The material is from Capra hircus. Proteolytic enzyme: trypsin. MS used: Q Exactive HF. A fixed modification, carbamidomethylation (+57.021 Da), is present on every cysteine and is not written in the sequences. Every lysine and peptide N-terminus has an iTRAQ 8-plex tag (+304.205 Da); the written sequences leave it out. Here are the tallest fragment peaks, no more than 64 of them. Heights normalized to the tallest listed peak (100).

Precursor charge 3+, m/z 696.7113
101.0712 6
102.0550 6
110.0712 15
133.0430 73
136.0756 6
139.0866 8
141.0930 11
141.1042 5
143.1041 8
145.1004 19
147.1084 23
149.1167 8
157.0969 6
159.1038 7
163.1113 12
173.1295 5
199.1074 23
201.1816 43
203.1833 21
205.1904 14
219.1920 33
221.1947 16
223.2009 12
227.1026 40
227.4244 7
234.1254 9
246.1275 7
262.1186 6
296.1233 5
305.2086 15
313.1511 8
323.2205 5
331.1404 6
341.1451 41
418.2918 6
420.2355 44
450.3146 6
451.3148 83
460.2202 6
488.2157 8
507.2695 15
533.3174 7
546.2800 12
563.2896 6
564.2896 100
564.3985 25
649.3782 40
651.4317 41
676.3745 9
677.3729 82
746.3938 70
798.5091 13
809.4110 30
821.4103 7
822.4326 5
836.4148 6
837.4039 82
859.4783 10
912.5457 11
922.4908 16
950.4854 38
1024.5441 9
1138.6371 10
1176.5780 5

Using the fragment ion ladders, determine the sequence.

For precursor m/z 696.7113 and charge 3+: neutral mass 2087.112 Da.

Reading from the C-terminal end, the y series starts at water plus a proton (19.018):
y1 451.3148: +432.2970 = K(+304.21)
y2 564.3985: +113.0837 = L/I
y3 651.4317: +87.0332 = S
y5 912.5457: +261.1140 = perhaps F + N (order unknown)
y7 1138.6371: +226.0914 = perhaps E + P (order unknown)
Difference between MH+ and the last y ion: 949.48 = an open gap

b series, read from the N-terminus, beginning at a proton (1.007):
b1 420.2355: +419.2282 = D with the terminal +304.21
b2 507.2695: +87.0340 = S
b3 564.2896: +57.0201 = G
b4 677.3729: +113.0833 = L/I
b5 837.4039: +160.0310 = C(+57.02)
b6 950.4854: +113.0815 = L/I
b8 1176.5780: +226.0926 = perhaps E + P (order unknown)

Combined: DSGLCL[gap 226.0926][gap 261.1140]SLK. These steps give only the mass of each gap. Read L as L or I.

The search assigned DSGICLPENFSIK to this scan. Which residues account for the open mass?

- PE: calculated 226.095, observed 226.0926
- NF: calculated 261.111, observed 261.1140
Its calculated mass is 2087.118 Da, and the precursor gives 2087.112.

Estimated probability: 0.99
Interpreted peaks:
y1 451.3148
y2 564.3985
y3 651.4317
y5 912.5457
y7 1138.6371
b1 420.2355
b2 507.2695
b3 564.2896
b4 677.3729
b5 837.4039
b6 950.4854
b8 1176.5780
y6-NH3 1024.5441
b3-H2O 546.2800
a4 649.3782
a5 809.4110
a6 922.4908
int PE-CO 199.1074
int PE 227.1026
int NF 262.1186
int GIC 331.1404
int PEN 341.1451
immonium E 102.0550
immonium C(cam) 133.0430
cleaved tag 305.2086